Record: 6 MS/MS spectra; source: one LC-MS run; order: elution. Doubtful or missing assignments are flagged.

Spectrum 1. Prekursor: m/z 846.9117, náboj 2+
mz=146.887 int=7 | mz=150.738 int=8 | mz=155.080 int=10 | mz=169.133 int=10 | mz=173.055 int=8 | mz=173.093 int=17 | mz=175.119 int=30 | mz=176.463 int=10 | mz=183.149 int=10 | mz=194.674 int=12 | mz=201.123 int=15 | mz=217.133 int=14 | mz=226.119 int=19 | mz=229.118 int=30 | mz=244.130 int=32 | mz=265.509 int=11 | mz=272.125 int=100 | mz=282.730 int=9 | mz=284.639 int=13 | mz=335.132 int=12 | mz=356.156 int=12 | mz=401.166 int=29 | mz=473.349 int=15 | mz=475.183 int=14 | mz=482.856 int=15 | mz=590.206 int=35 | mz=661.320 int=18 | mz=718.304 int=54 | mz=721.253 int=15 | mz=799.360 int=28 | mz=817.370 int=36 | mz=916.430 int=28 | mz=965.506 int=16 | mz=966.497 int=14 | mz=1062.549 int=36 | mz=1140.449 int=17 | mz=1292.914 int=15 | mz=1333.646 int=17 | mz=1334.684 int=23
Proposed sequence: DGVVEMPFDDDKVVK
Conf.: 90%
Calculated mass: 1691.8076 Da
Error: +0.7 ppm
Bonds covered: 5 of 14
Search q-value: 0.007
Observed mass: 1691.809 Da
Assignments:
mz=146.887 int=7 (?) | mz=150.738 int=8 (?) | mz=155.080 int=10 (?) | mz=169.133 int=10 (?) | mz=173.055 int=8 (b2) | mz=173.093 int=17 (?) | mz=175.119 int=30 (?) | mz=176.463 int=10 (?) | mz=183.149 int=10 (?) | mz=194.674 int=12 (?) | mz=201.123 int=15 (?) | mz=217.133 int=14 (?) | mz=226.119 int=19 (?) | mz=229.118 int=30 (?) | mz=244.130 int=32 (a3) | mz=265.509 int=11 (?) | mz=272.125 int=100 (b3) | mz=282.730 int=9 (?) | mz=284.639 int=13 (?) | mz=335.132 int=12 (?) | mz=356.156 int=12 (?) | mz=401.166 int=29 (?) | mz=473.349 int=15 (y4) | mz=475.183 int=14 (internal PFDD) | mz=482.856 int=15 (?) | mz=590.206 int=35 (internal PFDDD) | mz=661.320 int=18 (?) | mz=718.304 int=54 (internal PFDDDK) | mz=721.253 int=15 (?) | mz=799.360 int=28 (?) | mz=817.370 int=36 (?) | mz=916.430 int=28 (?) | mz=965.506 int=16 (y8) | mz=966.497 int=14 (?) | mz=1062.549 int=36 (y9) | mz=1140.449 int=17 (?) | mz=1292.914 int=15 (?) | mz=1333.646 int=17 (?) | mz=1334.684 int=23 (?)

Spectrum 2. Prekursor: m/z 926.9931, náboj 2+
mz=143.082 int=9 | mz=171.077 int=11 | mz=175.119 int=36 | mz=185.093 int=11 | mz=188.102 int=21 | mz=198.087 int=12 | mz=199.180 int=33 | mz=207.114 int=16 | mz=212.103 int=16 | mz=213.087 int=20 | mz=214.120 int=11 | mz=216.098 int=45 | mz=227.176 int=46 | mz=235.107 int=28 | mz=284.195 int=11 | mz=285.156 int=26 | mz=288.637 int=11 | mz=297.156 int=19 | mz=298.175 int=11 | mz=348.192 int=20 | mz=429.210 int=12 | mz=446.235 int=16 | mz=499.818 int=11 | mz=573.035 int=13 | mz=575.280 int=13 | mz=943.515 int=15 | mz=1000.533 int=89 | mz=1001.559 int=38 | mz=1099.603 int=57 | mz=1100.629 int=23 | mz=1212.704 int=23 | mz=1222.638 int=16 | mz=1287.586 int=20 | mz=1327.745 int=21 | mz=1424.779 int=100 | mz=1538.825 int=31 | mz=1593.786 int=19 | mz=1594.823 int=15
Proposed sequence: NTVNPDIVGGLVVEVGDR
Conf.: 99%
Calculated mass: 1851.9690 Da
Error: +1.4 ppm
Bonds covered: 11 of 17
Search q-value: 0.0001
Observed mass: 1851.972 Da
Assignments:
mz=143.082 int=9 (?) | mz=171.077 int=11 (?) | mz=175.119 int=36 (y1) | mz=185.093 int=11 (internal PD-CO) | mz=188.102 int=21 (a2) | mz=198.087 int=12 (b2-H2O) | mz=199.180 int=33 (?) | mz=207.114 int=16 (?) | mz=212.103 int=16 (internal NP) | mz=213.087 int=20 (internal PD) | mz=214.120 int=11 (internal VN) | mz=216.098 int=45 (b2) | mz=227.176 int=46 (?) | mz=235.107 int=28 (?) | mz=284.195 int=11 (?) | mz=285.156 int=26 (?) | mz=288.637 int=11 (?) | mz=297.156 int=19 (b3-H2O) | mz=298.175 int=11 (?) | mz=348.192 int=20 (?) | mz=429.210 int=12 (b4) | mz=446.235 int=16 (y4) | mz=499.818 int=11 (?) | mz=573.035 int=13 (?) | mz=575.280 int=13 (y5) | mz=943.515 int=15 (y9) | mz=1000.533 int=89 (y10) | mz=1001.559 int=38 (?) | mz=1099.603 int=57 (y11) | mz=1100.629 int=23 (?) | mz=1212.704 int=23 (y12) | mz=1222.638 int=16 (?) | mz=1287.586 int=20 (?) | mz=1327.745 int=21 (y13) | mz=1424.779 int=100 (y14) | mz=1538.825 int=31 (y15) | mz=1593.786 int=19 (?) | mz=1594.823 int=15 (?)

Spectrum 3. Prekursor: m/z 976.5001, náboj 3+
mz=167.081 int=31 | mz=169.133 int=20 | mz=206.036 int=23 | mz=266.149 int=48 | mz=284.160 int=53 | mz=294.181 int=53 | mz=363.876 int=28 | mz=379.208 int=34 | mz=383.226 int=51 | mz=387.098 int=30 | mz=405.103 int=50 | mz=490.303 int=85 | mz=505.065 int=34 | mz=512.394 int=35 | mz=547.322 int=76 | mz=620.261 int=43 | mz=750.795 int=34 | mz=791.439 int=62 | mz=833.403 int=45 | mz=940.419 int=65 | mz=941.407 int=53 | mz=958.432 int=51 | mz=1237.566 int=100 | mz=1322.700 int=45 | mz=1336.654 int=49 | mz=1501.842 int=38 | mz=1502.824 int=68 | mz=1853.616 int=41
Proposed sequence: QLHEESSFVSNPAPSVVVQTMIGPVFK
Conf.: 90%
Calculated mass: 2926.4899 Da
Error: -3.9 ppm
Bonds covered: 7 of 26
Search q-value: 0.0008
Observed mass: 2926.478 Da
Assignments:
mz=167.081 int=31 (?) | mz=169.133 int=20 (?) | mz=206.036 int=23 (?) | mz=266.149 int=48 (internal PAP) | mz=284.160 int=53 (internal PSV) | mz=294.181 int=53 (y2) | mz=363.876 int=28 (?) | mz=379.208 int=34 (b3) | mz=383.226 int=51 (internal PSVV) | mz=387.098 int=30 (?) | mz=405.103 int=50 (?) | mz=490.303 int=85 (y4) | mz=505.065 int=34 (?) | mz=512.394 int=35 (?) | mz=547.322 int=76 (y5) | mz=620.261 int=43 (b5-NH3) | mz=750.795 int=34 (?) | mz=791.439 int=62 (y7) | mz=833.403 int=45 (?) | mz=940.419 int=65 (b8-H2O) | mz=941.407 int=53 (b8-NH3) | mz=958.432 int=51 (b8) | mz=1237.566 int=100 (?) | mz=1322.700 int=45 (?) | mz=1336.654 int=49 (?) | mz=1501.842 int=38 (y14) | mz=1502.824 int=68 (?) | mz=1853.616 int=41 (?)

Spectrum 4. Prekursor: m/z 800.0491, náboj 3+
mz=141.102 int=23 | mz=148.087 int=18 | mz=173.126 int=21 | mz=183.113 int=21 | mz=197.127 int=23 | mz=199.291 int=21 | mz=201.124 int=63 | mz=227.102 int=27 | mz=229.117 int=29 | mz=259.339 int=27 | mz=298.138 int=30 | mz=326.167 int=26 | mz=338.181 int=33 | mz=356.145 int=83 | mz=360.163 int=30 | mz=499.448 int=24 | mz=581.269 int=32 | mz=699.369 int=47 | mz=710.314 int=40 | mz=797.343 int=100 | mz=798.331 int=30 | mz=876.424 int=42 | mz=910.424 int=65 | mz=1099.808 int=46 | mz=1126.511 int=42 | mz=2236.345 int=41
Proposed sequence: EVLDSIFPEEITDISENEYR
Conf.: 90%
Calculated mass: 2397.1224 Da
Error: +1.3 ppm
Bonds covered: 7 of 19
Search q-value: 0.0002
Observed mass: 2397.125 Da
Assignments:
mz=141.102 int=23 (?) | mz=148.087 int=18 (?) | mz=173.126 int=21 (?) | mz=183.113 int=21 (?) | mz=197.127 int=23 (?) | mz=199.291 int=21 (?) | mz=201.124 int=63 (a2) | mz=227.102 int=27 (internal PE) | mz=229.117 int=29 (b2) | mz=259.339 int=27 (?) | mz=298.138 int=30 (?) | mz=326.167 int=26 (?) | mz=338.181 int=33 (y2) | mz=356.145 int=83 (internal PEE) | mz=360.163 int=30 (?) | mz=499.448 int=24 (?) | mz=581.269 int=32 (y4) | mz=699.369 int=47 (?) | mz=710.314 int=40 (y5) | mz=797.343 int=100 (y6) | mz=798.331 int=30 (?) | mz=876.424 int=42 (?) | mz=910.424 int=65 (y7) | mz=1099.808 int=46 (?) | mz=1126.511 int=42 (y9) | mz=2236.345 int=41 (?)

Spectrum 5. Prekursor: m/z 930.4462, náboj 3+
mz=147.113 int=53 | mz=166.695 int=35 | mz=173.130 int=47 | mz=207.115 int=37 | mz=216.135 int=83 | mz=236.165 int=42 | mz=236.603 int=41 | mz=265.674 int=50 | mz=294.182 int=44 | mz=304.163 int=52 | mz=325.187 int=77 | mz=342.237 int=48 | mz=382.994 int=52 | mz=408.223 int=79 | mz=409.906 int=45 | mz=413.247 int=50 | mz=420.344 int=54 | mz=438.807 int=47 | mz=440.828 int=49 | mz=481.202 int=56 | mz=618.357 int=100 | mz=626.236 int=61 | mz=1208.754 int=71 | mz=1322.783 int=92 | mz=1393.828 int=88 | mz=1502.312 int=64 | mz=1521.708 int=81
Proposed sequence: SKFDESLADLYHDLDMGFSPINFK
Conf.: 90%
Calculated mass: 2788.3054 Da
Error: +4.1 ppm
Bonds covered: 6 of 23
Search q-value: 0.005
Observed mass: 2788.317 Da
Assignments:
mz=147.113 int=53 (y1) | mz=166.695 int=35 (?) | mz=173.130 int=47 (?) | mz=207.115 int=37 (?) | mz=216.135 int=83 (b2) | mz=236.165 int=42 (?) | mz=236.603 int=41 (?) | mz=265.674 int=50 (?) | mz=294.182 int=44 (y2) | mz=304.163 int=52 (?) | mz=325.187 int=77 (internal PIN) | mz=342.237 int=48 (?) | mz=382.994 int=52 (?) | mz=408.223 int=79 (y3) | mz=409.906 int=45 (?) | mz=413.247 int=50 (?) | mz=420.344 int=54 (?) | mz=438.807 int=47 (?) | mz=440.828 int=49 (?) | mz=481.202 int=56 (internal HDLD) | mz=618.357 int=100 (y5) | mz=626.236 int=61 (?) | mz=1208.754 int=71 (?) | mz=1322.783 int=92 (?) | mz=1393.828 int=88 (?) | mz=1502.312 int=64 (?) | mz=1521.708 int=81 (b13)

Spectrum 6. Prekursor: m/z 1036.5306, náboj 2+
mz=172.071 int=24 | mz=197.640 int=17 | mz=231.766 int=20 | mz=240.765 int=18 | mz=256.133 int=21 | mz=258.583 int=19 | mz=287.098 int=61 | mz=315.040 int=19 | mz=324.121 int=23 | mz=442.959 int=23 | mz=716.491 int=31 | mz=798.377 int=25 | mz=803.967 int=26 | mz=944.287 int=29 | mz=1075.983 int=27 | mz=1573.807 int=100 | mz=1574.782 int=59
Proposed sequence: NGDIVPMEVTVALLENAMR
Conf.: 60%
Observed mass: 2071.047 Da
Assignments:
mz=172.071 int=24 (b2) | mz=197.640 int=17 (?) | mz=231.766 int=20 (?) | mz=240.765 int=18 (?) | mz=256.133 int=21 (?) | mz=258.583 int=19 (?) | mz=287.098 int=61 (b3) | mz=315.040 int=19 (?) | mz=324.121 int=23 (?) | mz=442.959 int=23 (?) | mz=716.491 int=31 (?) | mz=798.377 int=25 (?) | mz=803.967 int=26 (?) | mz=944.287 int=29 (?) | mz=1075.983 int=27 (?) | mz=1573.807 int=100 (y14) | mz=1574.782 int=59 (?)

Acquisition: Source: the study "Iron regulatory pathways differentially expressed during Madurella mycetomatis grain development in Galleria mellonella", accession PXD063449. The sample material stems from Madurella mycetomatis. Madurella mycetomatis grain formation was studied in a Galleria mellonella larval infection model by transcriptomics. Recorded for this sample: strain: MM55; material: mycelia; treatment: iron limitation; time: 7 days; medium: iron-deplete yeast nitrogen base with glucose and glutamine, pH 6.5; extract: SDS lysate, FASP tryptic digest. Peptides were generated by digestion with trypsin. MS/MS on Q Exactive, fragmentation by HCD.